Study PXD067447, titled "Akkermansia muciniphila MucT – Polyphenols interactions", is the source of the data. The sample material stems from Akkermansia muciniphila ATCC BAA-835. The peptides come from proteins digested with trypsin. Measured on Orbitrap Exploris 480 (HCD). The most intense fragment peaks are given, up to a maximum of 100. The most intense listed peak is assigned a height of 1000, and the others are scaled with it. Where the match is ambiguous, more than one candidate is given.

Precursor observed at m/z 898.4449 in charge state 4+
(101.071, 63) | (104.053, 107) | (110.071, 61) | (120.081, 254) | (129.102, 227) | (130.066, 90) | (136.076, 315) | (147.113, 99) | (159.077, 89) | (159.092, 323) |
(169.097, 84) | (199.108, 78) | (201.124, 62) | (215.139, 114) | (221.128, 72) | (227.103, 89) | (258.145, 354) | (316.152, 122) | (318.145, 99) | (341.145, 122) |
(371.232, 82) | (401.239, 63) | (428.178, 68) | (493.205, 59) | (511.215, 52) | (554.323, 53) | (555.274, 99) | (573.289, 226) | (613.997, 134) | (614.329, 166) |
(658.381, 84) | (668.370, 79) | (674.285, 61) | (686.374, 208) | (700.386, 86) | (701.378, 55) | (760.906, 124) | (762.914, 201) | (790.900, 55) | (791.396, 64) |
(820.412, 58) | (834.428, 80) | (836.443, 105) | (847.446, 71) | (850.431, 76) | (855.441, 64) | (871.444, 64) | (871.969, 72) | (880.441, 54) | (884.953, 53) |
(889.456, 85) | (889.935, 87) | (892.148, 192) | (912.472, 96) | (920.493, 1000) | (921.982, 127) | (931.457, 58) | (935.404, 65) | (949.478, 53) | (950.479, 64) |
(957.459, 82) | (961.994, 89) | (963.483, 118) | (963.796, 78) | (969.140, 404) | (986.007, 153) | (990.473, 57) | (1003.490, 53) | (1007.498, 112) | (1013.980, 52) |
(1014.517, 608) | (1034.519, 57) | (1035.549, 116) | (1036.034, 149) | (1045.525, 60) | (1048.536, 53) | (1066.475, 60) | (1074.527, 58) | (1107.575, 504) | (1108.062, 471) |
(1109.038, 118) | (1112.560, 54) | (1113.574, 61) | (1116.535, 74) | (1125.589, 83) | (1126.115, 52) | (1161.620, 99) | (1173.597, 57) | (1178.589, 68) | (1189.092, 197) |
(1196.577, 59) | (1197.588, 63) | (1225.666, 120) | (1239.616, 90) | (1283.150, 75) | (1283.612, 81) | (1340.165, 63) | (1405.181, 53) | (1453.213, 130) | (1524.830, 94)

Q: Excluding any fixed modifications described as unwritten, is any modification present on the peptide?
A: The answer is no.

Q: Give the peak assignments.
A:
Imm-Q: 101.071
Imm-M: 104.053
Imm-F: 120.081
y1-H2O: 129.102
Imm-Y: 136.076
y1: 147.113
b2: 159.077
Imm-W: 159.092
int PA: 169.097
int PE-CO: 199.108
int LS: 201.124
int PE: 227.103
b3: 258.145
int LSD: 316.152
int PEN: 341.145
b4: 371.232
int PENS: 428.178
b6-H2O: 555.274
b6: 573.289
y16+++: 613.997
y16+++ iso1: 614.329
a7: 658.381
b7-H2O: 668.370
b7: 686.374
y13++: 762.914
y14++: 836.443
y15++: 871.969
b9: 912.472
y16++: 920.493
y25+++: 969.140
y17++: 986.007
y18++: 1014.517
y19++: 1107.575
y20++: 1189.092
b12-H2O: 1196.577
precursor+++: 1197.588
y21++: 1239.616
y22++: 1283.150
y23++: 1340.165
y25++: 1453.213
y13: 1524.830

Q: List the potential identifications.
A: TGVLSDIPENSTYWGMPAFPYKDATRQYAALK [confident]

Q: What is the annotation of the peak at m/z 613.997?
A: m/z: 613.997 | Ion: y16+++ | Description: the last 16 residues (PAFPYKDATRQYAALK), charge 3+